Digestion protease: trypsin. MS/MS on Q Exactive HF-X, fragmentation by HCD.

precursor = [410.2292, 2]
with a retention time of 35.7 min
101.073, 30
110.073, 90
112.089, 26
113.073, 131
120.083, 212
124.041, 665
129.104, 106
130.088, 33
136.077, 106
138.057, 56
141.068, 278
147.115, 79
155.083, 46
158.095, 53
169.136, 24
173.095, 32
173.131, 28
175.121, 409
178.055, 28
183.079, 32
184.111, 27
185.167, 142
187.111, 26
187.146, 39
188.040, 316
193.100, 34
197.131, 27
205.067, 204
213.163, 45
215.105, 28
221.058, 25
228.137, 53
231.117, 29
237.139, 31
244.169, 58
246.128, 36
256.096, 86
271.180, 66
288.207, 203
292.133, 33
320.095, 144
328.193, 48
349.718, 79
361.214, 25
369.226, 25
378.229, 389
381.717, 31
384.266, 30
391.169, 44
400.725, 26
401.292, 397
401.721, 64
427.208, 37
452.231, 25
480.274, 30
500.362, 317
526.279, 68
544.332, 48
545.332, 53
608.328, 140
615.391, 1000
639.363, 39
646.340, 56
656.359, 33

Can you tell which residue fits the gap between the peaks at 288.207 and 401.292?
A residue mass of 113.084, that of leucine or isoleucine (L/I), matches the observed gap of 113.085.

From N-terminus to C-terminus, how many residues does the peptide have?
The peptide is 7 residues long.

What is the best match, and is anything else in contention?
GM(+15.99)DVILR - 99%

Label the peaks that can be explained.
* 615.391 = y5
* 175.121 = y1
* 401.292 = y3
* 378.229 = prec-CH4SO++
* 500.362 = y4
* 141.068 = b2-CH4SO
* 205.067 = b2
* 288.207 = y2
* 320.095 = b3
* 185.167 = internal VI-CO
* 256.096 = b3-CH4SO
* 349.718 = y6-CH4SO++
* 271.180 = y2-NH3
* 158.095 = y1-NH3
* 328.193 = internal DVI
* 213.163 = internal VI
* 381.717 = y6++
* 384.266 = y3-NH3
* 215.105 = internal DV
* 112.089 = imm. R-NH3
* 187.111 = internal DV-CO

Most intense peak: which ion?
What appears at m/z 615.391 is y5, namely the last 5 residues (DVILR), charge 1+.

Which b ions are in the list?
b2 and b3.

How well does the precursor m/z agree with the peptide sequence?
Calculated m/z: 410.2233; error: +14.4 ppm.